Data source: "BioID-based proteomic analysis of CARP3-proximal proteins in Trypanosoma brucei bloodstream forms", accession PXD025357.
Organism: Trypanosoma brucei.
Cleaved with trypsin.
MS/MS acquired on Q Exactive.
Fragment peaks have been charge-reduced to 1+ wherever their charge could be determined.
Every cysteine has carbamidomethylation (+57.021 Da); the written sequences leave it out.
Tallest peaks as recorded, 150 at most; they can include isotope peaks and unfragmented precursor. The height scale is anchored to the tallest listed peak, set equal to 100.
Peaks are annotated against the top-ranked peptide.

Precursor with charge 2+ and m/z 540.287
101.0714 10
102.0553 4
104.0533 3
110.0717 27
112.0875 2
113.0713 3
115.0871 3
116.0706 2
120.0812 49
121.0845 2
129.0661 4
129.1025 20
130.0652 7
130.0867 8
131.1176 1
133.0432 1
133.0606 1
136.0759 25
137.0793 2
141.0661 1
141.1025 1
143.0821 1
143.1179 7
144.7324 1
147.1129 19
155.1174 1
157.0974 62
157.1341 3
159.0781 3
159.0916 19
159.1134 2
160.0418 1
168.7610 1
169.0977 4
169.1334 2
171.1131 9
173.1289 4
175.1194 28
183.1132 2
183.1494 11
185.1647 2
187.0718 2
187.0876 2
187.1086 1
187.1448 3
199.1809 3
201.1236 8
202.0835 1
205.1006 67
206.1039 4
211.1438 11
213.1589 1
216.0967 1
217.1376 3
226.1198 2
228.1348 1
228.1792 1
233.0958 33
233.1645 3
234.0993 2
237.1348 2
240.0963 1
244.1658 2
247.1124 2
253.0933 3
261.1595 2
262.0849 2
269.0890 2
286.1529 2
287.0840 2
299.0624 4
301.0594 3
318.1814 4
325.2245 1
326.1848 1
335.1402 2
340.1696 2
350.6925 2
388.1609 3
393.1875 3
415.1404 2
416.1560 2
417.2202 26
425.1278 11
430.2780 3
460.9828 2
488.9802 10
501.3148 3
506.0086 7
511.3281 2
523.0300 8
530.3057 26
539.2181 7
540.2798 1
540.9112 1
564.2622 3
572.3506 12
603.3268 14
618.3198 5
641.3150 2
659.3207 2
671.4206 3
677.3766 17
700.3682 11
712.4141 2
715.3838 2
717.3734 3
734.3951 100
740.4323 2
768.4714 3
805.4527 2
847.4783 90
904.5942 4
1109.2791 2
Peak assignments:
175.1194	y1 +R
417.2202	y4 +GNA
530.3057	y5 +L
677.3766	y6 +F
734.3951	y7 +G
847.4783	y8 +L
233.0958	b2 +TM
717.3734	y7-NH3
205.1006	a2
318.1814	a3
143.1179	int(LG-CO)
171.1131	int(LG)
233.1645	int(FL-CO)
261.1595	int(FL)
104.0533	imm(M)
112.0875	imm(R-NH3)
120.0812	imm(F)
121.0845	imm(F) isotope
206.1039	a2 isotope
234.0993	b2 isotope
Best candidate: TMLGFLGNAR
Match confidence: 99%
Elemental formula: C47H78N14O13S
Matched intensity: 50%
Bond coverage: 6 of 9
Protein: Rhomboid-like protein (Tb09.211.0220, Q38ED9)
Taxon: Trypanosoma brucei
Measured neutral mass: 1078.559 Da
Order not shown by the fragments: T1-M2, G7-A9